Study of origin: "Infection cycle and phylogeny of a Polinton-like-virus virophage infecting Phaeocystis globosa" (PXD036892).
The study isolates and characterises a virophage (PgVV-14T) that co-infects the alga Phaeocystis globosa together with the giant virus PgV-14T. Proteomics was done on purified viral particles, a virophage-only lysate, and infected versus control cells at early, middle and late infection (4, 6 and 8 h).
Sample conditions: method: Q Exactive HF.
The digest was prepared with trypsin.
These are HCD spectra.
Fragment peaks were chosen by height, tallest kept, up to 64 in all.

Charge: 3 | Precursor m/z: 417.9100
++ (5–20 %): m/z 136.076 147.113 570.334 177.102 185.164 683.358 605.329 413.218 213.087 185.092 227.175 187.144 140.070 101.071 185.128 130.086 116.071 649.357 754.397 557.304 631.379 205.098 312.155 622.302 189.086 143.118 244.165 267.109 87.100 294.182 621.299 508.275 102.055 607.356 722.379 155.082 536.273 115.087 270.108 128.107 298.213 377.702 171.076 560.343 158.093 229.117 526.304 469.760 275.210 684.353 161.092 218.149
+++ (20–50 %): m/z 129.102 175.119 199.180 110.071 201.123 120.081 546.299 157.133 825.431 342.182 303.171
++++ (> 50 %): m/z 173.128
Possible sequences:
1. TVLIAAHGNSIR (confidence 0.99)
Modifications: none; Calculated monoisotopic mass: 1250.7095 Da; Precursor error: -1.1 ppm; Intensity explained: 37%; Bonds covered: 7 of 11; Neutral mass: 1250.708 Da; Order not shown by the fragments: T1-V2, G8-I11
Ions assigned:
| m/z | ion |
|---|---|
| 110.071 | immonium H |
| 158.093 | y1-NH3 |
| 173.128 | a2 |
| 175.119 | y1 |
| 201.123 | b2 |
| 298.213 | internal LIA |
| 342.182 | y6++ |
| 377.702 | y7++ |
| 413.218 | y8++ |
| 469.760 | y9++ |
| 526.304 | y10++ |
| 546.299 | y5 |
| 683.358 | y6 |
| 754.397 | y7 |
| 825.431 | y8 |